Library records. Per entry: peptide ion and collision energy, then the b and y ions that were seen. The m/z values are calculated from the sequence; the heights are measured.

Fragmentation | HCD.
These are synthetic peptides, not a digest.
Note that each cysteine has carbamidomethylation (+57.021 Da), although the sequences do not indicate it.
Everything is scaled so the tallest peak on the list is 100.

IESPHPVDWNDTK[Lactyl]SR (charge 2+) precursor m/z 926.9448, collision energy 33
<peaks>
175.119   24 (y1)
243.134   6 (b2)
262.151   2 (y2)
330.166   5 (b3)
563.315   19 (y4)
564.278   22 (b5)
645.310   7 (y10 2+)
661.330   3 (b6)
678.342   2 (y5)
713.839   11 (y11 2+)
762.365   8 (y12 2+)
792.385   6 (y6)
805.882   7 (y13 2+)
870.403   5 (y14 2+)
875.426   5 (b8)
978.464   28 (y7)
1093.491   16 (y8)
1192.559   7 (y9)
1289.612   100 (y10)
1426.671   9 (y11)
1523.724   3 (y12)
</peaks>

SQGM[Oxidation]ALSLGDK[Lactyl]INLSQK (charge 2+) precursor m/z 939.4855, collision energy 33
<peaks>
147.113   13 (y1)
216.098   23 (b2)
273.119   31 (b3)
275.171   7 (y2)
362.203   41 (y3)
420.155   18 (b4)
475.287   18 (y4)
491.192   16 (b5)
589.330   53 (y5)
604.276   6 (b6)
691.308   5 (b7)
702.414   16 (y6)
902.531   23 (y7)
1017.557   13 (y8)
1074.579   86 (y9)
1187.663   42 (y10)
1274.695   100 (y11)
1387.779   28 (y12)
1458.816   22 (y13)
1662.873   5 (y15)
</peaks>

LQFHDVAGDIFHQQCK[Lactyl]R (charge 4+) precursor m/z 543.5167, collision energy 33
<peaks>
175.119   74 (y1)
242.150   55 (b2)
263.642   14 (b4 2+)
321.156   68 (b5 2+)
370.690   7 (b6 2+)
375.235   19 (y2)
389.218   20 (b3)
492.233   3 (b9 2+)
526.277   18 (b4)
549.263   8 (y13 3+)
641.304   100 (b5)
666.316   8 (b16 3+)
680.825   40 (y10 2+)
740.373   33 (b6)
811.410   7 (b7)
868.431   6 (b8)
983.458   34 (b9)
1096.542   3 (b10)
1360.643   5 (y10)
</peaks>

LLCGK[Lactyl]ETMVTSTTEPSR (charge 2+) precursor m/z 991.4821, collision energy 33
<peaks>
175.119   15 (y1)
227.175   15 (b2)
359.204   72 (y3)
444.228   15 (b4)
488.246   14 (y4)
489.249   5 (y9 2+)
589.294   16 (y5)
644.344   24 (b5)
690.342   22 (y6)
777.374   42 (y7)
878.421   100 (y8)
977.490   70 (y9)
1108.530   56 (y10)
1209.578   94 (y11)
1338.621   85 (y12)
1538.737   16 (y13)
1595.758   42 (y14)
</peaks>

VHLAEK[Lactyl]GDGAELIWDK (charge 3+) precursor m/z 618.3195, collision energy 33
<peaks>
147.113   22 (y1)
237.135   53 (b2)
262.140   48 (y2)
281.155   4 (y4 2+)
337.697   1 (y5 2+)
350.219   44 (b3)
375.711   8 (b6 2+)
404.222   3 (b7 2+)
421.256   21 (b4)
448.219   100 (y3)
461.735   3 (b8 2+)
490.246   7 (b9 2+)
525.764   3 (b10 2+)
550.298   36 (b5)
561.303   50 (y4)
590.286   2 (b11 2+)
652.330   1 (y11 2+)
674.387   43 (y5)
750.414   20 (b6)
803.430   43 (y6)
807.436   15 (b7)
874.467   14 (y7)
922.463   9 (b8)
931.488   22 (y8)
979.484   24 (b9)
1046.515   10 (y9)
1050.521   12 (b10)
1103.537   14 (y10)
1179.564   17 (b11)
1292.648   5 (b12)
</peaks>

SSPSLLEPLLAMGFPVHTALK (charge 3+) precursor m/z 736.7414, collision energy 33
<peaks>
147.113   19 (y1)
175.071   16 (b2)
260.197   5 (y2)
272.124   7 (b3)
331.234   10 (y3)
383.235   26 (y7 2+)
432.282   11 (y4)
456.769   4 (y8 2+)
472.240   4 (b5)
550.800   4 (y10 2+)
569.341   29 (y5)
586.318   5 (y11 2+)
668.409   9 (y6)
747.929   21 (y14 2+)
765.462   100 (y7)
912.530   14 (y8)
969.552   79 (y9)
1100.592   51 (y10)
1171.629   59 (y11)
1284.713   22 (y12)
1494.850   19 (y14)
</peaks>

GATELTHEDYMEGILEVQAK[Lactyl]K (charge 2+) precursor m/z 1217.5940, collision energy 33
<peaks>
147.113   27 (y1)
230.114   10 (b3)
347.229   100 (y2)
359.156   14 (b4)
418.266   76 (y3)
472.240   7 (b5)
546.325   33 (y4)
645.393   46 (y5)
689.285   8 (b12 2+)
710.347   26 (b7)
717.796   20 (b13 2+)
774.338   16 (b14 2+)
774.436   23 (y6)
839.389   36 (b8)
887.520   28 (y7)
931.454   14 (y15 2+)
954.416   42 (b9)
981.977   13 (y16 2+)
1057.625   20 (y9)
1117.480   40 (b10)
1186.668   15 (y10)
1248.520   32 (b11)
1317.708   12 (y11)
1377.563   21 (b12)
1434.584   55 (b13)
1480.772   22 (y12)
1547.668   39 (b14)
1595.799   19 (y13)
1660.752   20 (b15)
1724.841   19 (y14)
1789.795   25 (b16)
1861.900   13 (y15)
1888.863   10 (b17)
</peaks>

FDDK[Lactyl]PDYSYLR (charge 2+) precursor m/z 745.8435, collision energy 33
<peaks>
175.119   55 (y1)
263.103   17 (b2)
288.203   14 (y2)
378.130   7 (b3)
451.266   4 (y3)
538.298   7 (y4)
557.282   6 (y8 2+)
578.246   4 (b4)
701.362   39 (y5)
816.389   8 (y6)
913.441   100 (y7)
1113.557   4 (y8)
</peaks>

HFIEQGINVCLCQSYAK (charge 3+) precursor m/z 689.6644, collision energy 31
<peaks>
147.113   47 (y1)
218.150   19 (y2)
285.135   33 (b2)
328.164   42 (b5 2+)
356.674   22 (b6 2+)
378.671   4 (y6 2+)
381.213   16 (y3)
398.219   4 (b3)
413.216   22 (b7 2+)
468.245   20 (y4)
470.238   2 (b8 2+)
515.228   13 (y8 2+)
519.772   34 (b9 2+)
527.261   16 (b4)
564.762   4 (y9 2+)
596.304   12 (y5)
655.320   39 (b5)
712.341   100 (b6)
756.334   42 (y6)
825.425   26 (b7)
869.419   23 (y7)
891.929   4 (y15 2+)
925.422   13 (b15 2+)
939.468   39 (b8)
1029.449   64 (y8)
1038.537   12 (b9)
1128.518   19 (y9)
1242.561   10 (y10)
</peaks>